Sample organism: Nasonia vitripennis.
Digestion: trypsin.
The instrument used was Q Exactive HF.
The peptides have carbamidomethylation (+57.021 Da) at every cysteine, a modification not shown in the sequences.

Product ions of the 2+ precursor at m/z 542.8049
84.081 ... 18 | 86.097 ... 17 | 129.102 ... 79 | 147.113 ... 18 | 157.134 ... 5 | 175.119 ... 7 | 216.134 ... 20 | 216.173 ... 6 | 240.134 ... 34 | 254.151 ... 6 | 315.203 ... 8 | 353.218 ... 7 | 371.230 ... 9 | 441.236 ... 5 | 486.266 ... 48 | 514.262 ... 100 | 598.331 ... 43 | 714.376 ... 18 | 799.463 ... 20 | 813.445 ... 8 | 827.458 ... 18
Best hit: EKIVEPNQK
Confidence: almost certain
Formula: C47H81N13O16
Precursor error: +2.6 ppm
Explained intensity: 54%
Bond coverage: 4 of 8
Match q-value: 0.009
Protein match: NADH dehydrogenase [ubiquinone] 1 beta subcomplex subunit 10 (100115781, A0A7M6UDI7)
Measured neutral mass: 1083.595 Da
Order not shown by the fragments: E1-K2, V4-E5, P6-Q8
Ion assignments: 129.102 -> y1-H2O+, 486.266 -> y4+, 240.134 -> b2-H2O+, 84.081 -> imm. K-NH3, 714.376 -> y6+, 147.113 -> y1+, 827.458 -> y7+, 86.097 -> imm. L/I, 371.230 -> b3+, 353.218 -> b3-H2O+